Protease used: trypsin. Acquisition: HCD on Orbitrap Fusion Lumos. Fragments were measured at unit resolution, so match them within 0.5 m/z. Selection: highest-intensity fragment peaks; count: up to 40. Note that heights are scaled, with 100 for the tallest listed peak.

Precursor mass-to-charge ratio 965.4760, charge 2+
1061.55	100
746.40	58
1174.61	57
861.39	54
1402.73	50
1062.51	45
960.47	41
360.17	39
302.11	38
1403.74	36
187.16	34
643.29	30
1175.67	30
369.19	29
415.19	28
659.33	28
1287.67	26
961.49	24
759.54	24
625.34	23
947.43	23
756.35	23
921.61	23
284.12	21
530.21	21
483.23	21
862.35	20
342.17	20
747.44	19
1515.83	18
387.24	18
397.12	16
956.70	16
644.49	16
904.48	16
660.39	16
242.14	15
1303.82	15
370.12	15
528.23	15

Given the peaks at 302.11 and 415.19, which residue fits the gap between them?
A residue mass of 113.08, that of leucine or isoleucine (L/I), matches the observed gap of 113.08.

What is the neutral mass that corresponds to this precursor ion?
That works out to 1928.937 Da: (m/z − 1.00728) × 2.

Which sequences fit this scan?
EGDIIDLLTVDSPSDGGAR, near certain, 99%

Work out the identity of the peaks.
  360.17 y4+
  659.33 y7+ +PSD
  746.40 y8+ +S
  861.39 y9+ +D
  960.47 y10+ +V
  1061.55 y11+ +T
  1174.61 y12+ +L
  1287.67 y13+ +L
  1402.73 y14+ +D
  1515.83 y15+ +I
  187.16 b2+ +EG
  302.11 b3+ +D
  415.19 b4+ +I
  528.23 b5+ +I
  643.29 b6+ +D
  756.35 b7+ +L
  342.17 y4-H2O+
  284.12 b3-H2O+
  397.12 b4-H2O+
  625.34 b6-H2O+
  387.24 a4+
  956.70 parent-H2O++
  660.39 y7+ isotope
  747.44 y8+ isotope
  862.35 y9+ isotope
  961.49 y10+ isotope
  1062.51 y11+ isotope
  1175.67 y12+ isotope
  1403.74 y14+ isotope

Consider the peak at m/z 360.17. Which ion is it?
You are looking at y4+ at m/z 360.17, which corresponds to the last 4 residues (GGAR), charge 1+.